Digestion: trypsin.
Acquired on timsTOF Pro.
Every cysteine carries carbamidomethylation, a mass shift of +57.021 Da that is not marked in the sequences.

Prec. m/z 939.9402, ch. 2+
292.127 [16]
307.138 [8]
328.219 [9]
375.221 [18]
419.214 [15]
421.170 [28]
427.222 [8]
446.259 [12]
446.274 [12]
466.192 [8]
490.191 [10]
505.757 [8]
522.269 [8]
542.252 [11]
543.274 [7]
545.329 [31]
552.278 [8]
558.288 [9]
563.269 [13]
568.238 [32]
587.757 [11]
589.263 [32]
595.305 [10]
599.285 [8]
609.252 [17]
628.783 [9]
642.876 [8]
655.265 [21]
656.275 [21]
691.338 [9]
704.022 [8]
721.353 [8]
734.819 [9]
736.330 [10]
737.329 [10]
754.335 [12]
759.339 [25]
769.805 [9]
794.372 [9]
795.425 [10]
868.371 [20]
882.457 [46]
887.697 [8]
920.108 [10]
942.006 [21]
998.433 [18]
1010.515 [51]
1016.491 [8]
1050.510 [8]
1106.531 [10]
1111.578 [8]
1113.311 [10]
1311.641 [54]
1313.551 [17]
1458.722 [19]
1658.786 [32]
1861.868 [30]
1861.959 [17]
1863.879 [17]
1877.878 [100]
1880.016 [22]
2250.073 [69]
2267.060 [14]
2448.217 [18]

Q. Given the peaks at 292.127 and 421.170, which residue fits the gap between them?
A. They sit 129.043 apart, and that matches glutamate (E) (residue mass 129.043).

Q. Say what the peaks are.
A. y3 +LDK = 375.221; y4 +A = 446.259; y5 +V = 545.329; y7 +SY = 795.425; y8 +S = 882.457; y9 +Q = 1010.515; y9++ = 505.757; y10++ +D = 563.269; y12 +SV = 1311.641; y13 +F = 1458.722; y14++ +E = 794.372; y15 +A = 1658.786; b3 +GYA = 292.127; b4 +E = 421.170; b5 +F = 568.238; b6 +S = 655.265; b7 +V = 754.335; y13-NH3++ = 721.353; b7-H2O = 736.330; internal-QSSY = 466.192

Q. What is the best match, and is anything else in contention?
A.
  GYAEFSVDQSSYVALDK: 99%